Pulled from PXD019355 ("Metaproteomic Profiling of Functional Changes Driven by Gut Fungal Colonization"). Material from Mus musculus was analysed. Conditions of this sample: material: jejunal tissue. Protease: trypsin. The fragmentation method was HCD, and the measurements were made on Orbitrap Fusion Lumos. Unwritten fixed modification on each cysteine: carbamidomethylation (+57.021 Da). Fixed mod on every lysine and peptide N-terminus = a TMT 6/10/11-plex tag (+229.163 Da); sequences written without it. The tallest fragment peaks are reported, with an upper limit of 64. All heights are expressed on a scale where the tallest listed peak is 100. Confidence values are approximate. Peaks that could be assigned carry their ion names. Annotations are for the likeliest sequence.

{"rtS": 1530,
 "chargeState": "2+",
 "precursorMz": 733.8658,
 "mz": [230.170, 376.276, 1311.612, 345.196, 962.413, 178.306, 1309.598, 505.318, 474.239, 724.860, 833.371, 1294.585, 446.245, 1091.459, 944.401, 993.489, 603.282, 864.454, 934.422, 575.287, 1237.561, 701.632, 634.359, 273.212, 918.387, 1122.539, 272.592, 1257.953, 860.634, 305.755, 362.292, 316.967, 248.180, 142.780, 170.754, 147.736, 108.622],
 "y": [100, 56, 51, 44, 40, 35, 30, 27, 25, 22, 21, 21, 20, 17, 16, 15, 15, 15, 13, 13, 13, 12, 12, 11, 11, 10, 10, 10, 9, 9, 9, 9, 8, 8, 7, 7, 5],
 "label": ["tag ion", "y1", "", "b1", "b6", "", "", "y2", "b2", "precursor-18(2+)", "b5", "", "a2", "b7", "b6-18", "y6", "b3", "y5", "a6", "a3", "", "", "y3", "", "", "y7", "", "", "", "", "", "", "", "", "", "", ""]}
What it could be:
* DEEETEEK, 0.99
Monoisotopic mass: 1465.7190 Da
Precursor error: -1.3 ppm
Explained intensity: 64%
Bond coverage: 6 of 7
Specificity: one end was not made by the enzyme
Order not shown by the fragments: E4-T5